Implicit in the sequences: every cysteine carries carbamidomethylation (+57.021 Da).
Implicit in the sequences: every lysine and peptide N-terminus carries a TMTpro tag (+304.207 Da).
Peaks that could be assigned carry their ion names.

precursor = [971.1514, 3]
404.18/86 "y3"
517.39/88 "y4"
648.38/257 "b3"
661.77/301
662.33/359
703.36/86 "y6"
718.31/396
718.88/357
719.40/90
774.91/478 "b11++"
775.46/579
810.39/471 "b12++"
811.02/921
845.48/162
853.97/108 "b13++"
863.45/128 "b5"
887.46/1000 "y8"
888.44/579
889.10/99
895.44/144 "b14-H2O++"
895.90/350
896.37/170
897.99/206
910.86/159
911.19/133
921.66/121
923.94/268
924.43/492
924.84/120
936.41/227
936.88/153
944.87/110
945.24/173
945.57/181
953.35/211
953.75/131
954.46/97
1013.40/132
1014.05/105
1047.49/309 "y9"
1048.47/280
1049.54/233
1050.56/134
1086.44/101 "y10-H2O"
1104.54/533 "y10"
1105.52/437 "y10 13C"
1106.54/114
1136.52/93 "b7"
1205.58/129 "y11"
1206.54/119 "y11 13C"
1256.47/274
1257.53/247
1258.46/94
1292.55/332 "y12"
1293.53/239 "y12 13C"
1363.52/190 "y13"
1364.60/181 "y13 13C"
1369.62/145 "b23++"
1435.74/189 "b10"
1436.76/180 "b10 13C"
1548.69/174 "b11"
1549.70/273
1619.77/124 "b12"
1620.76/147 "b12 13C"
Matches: {"ETISQWSEGLIASTGCPSGELQTR": "99%"}
Theoretical neutral mass: 2910.4354 Da
Precursor error: -1.0 ppm
Bonds covered: 14 of 23
Order not fixed by the main ion series: E1-I3, S4-Q5, W6-S7, E8-L10, P17-S18, G19-E20, Q22-T23

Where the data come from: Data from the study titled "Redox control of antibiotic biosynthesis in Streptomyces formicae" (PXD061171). Origin (species): Streptomyces formicae. Conditions of this sample: material: whole-cell biomass; medium: SFM agar; time: 5 days growth. The peptides come from proteins digested with trypsin. Instrument: Orbitrap Eclipse, CID. The fragment scans are low resolution (about ±0.5 m/z).